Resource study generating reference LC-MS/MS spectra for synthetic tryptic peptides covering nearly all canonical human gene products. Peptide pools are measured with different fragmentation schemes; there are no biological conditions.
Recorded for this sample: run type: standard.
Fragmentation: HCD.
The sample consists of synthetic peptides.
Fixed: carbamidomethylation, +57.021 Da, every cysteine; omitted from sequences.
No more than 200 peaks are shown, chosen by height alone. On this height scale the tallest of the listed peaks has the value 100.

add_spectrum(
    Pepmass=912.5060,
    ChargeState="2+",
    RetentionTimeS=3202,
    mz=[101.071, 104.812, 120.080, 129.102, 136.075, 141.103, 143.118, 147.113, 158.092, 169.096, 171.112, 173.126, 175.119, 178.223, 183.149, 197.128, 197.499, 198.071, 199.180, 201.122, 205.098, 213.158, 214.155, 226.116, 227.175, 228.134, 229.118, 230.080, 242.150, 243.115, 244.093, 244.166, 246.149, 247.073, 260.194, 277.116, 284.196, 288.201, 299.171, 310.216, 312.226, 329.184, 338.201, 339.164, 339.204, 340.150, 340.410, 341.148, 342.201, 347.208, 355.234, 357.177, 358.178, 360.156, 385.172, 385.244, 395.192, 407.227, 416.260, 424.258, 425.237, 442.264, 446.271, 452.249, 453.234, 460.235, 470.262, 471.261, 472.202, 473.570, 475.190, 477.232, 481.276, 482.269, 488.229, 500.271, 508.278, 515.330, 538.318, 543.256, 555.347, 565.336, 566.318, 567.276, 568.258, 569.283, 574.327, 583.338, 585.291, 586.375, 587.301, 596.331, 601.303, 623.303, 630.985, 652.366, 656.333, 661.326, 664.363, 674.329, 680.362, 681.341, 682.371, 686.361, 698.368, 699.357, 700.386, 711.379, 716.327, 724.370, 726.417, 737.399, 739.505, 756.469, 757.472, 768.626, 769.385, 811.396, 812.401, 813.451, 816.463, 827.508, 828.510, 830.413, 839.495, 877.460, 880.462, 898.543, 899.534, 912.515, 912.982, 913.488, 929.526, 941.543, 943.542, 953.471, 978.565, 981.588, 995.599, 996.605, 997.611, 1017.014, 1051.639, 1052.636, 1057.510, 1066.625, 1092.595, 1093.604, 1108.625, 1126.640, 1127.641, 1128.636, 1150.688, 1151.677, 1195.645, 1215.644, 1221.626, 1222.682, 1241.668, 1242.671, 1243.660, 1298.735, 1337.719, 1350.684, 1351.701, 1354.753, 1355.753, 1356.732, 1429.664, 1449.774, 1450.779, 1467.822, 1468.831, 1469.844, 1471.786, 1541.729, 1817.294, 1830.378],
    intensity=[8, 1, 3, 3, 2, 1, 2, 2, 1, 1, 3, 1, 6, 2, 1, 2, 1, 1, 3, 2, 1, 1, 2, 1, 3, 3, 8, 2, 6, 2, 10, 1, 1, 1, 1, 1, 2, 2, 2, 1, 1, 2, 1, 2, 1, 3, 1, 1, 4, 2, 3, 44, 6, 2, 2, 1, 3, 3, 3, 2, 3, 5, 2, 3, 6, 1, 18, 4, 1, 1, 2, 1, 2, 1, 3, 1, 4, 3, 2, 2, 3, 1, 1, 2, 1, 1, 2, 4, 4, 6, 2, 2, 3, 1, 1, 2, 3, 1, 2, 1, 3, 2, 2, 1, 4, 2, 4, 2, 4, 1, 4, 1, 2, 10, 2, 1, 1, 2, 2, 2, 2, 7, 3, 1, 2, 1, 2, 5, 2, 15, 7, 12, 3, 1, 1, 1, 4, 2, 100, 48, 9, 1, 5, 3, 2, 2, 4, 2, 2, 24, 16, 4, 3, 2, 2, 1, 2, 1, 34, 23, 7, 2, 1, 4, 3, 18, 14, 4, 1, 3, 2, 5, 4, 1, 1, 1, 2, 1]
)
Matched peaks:
y1 +R	175.119
y2 +L	288.201
y3 +Q	416.260
y4 +V	515.330
y5 +A	586.375
y7 +GL	756.469
y8 +A	827.508
y9 +A	898.543
y10 +P	995.599
y11 +M	1126.640
y12 +D	1241.668
y13 +L	1354.753
y14 +L	1467.822
b2 +LD	229.118
b3 +Q	357.177
b4 +L	470.262
b5 +L	583.338
b6 +D	698.368
y1-NH3	158.092
y10-NH3	978.565
y13-NH3	1337.719
b3-H2O	339.164
b3-NH3	340.150
b4-H2O	452.249
b4-NH3	453.234
b5-H2O	565.336
b5-NH3	566.318
b6-H2O	680.362
b6-NH3	681.341
b7-H2O	811.396
b12-NH3	1221.626
a2	201.122
a3	329.184
a4	442.264
a5	555.347
internal PA-CO	141.103
internal GL-CO	143.118
internal PA	169.096
internal GL	171.112
internal LL-CO	199.180
internal QL-CO	214.155
internal LL	227.175
internal VQ	228.134
internal QL	242.150
internal DQ	244.093
internal DM	247.073
internal LAV	284.196
internal AVQ	299.171
internal LLD	342.201
internal QLL	355.234
internal LDM	360.156
internal PAAGLA	481.276
imm Q	101.071
b3 13C	358.178
b4 13C	471.261
y7 13C	757.472
b7-H2O 13C	812.401
y8 13C	828.510
y10 13C	996.605
y10 13C2	997.611
y11 13C	1127.641
y11 13C2	1128.636
y12 13C	1242.671
y13 13C	1355.753
y14 13C	1468.831
y14 13C2	1469.844
Candidate peptides:
1) LDQLLDMPAAGLAVQLR (confidence 99%)
Modifications: none
Precursor mass error: -0.0 ppm
Backbone bonds with an ion: 14 of 16
Neutral mass: 1822.997 Da